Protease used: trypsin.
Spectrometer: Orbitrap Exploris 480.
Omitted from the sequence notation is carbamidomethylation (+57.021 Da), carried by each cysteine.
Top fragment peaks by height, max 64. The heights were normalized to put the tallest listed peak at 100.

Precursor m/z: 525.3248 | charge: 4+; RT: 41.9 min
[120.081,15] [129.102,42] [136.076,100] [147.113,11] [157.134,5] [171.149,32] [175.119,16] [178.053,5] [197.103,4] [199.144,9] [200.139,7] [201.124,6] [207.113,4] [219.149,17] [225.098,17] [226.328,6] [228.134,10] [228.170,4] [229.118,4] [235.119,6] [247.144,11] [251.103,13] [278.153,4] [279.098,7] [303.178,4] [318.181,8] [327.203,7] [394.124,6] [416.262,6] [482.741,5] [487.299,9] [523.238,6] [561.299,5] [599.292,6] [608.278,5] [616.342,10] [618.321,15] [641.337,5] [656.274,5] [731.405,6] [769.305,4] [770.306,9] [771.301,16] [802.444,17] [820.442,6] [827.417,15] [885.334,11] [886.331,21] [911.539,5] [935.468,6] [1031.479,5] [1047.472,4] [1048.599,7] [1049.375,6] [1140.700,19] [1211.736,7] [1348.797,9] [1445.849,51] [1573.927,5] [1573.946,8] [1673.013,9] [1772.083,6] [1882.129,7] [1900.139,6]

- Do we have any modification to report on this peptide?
  Modifications to report: none.

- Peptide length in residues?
  18 residues long.

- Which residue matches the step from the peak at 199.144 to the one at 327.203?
  The peaks are 128.059 apart, matching glutamine (Q) with residue mass 128.059.

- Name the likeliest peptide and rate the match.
  VVQVVKPHAPLIKFPNRR [very high]

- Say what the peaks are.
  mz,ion
1445.849,y12
171.149,a2
1140.700,y9
175.119,y1
120.081,Imm-F
1673.013,y14
1348.797,y11
199.144,b2
1573.946,y13
1211.736,y10
327.203,b3
1772.083,y15
1900.139,y16
Probably co-isolated: IGGHGGEYGEEALQR (3+, m/z 524.92): b3 228.134, y2 303.178, y3 416.262, y4 487.299, b7 608.278, y5 616.342